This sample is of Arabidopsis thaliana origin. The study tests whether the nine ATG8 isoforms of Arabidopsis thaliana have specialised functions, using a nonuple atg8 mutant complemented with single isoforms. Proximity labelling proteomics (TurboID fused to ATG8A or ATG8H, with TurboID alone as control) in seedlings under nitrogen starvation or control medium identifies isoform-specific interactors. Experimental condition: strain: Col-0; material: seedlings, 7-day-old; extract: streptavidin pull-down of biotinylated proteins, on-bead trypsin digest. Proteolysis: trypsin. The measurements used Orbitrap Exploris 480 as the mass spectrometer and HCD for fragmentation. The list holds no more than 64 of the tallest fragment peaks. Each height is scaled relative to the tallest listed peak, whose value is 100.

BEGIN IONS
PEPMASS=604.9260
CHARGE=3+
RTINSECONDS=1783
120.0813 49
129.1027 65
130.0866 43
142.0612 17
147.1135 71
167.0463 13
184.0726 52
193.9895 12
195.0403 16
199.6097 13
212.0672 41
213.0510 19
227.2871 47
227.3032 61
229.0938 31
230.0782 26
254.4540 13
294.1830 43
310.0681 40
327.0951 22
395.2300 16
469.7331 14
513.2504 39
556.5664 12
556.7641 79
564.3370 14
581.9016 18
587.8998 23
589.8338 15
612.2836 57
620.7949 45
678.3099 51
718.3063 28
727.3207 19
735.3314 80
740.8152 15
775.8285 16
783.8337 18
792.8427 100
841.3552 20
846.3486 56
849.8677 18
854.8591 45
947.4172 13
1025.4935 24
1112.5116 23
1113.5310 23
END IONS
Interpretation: NNDNDQSSEREETFK
P(correct): 99%
PTMs: none
Chemical formula: C71H109N23O33
Bond coverage: 11 of 14
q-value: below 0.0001
Residues whose order the peaks leave open: E9-E12
Interpreted peaks: 120.08 [imm. F], 129.10 [y1-H2O], 130.09 [y1-NH3], 147.11 [y1], 212.07 [b2-NH3], 229.09 [b2], 230.08 [int(ND)], 294.18 [y2], 327.10 [b3-NH3], 395.23 [y3], 469.73 [y7++], 513.25 [y8++], 556.76 [y9++], 612.28 [y10-NH3++], 620.79 [y10++], 678.31 [y11++], 735.33 [y12++], 783.83 [y13-H2O++], 792.84 [y13++], 841.36 [y14-NH3++], 849.87 [y14++], 1025.49 [y8]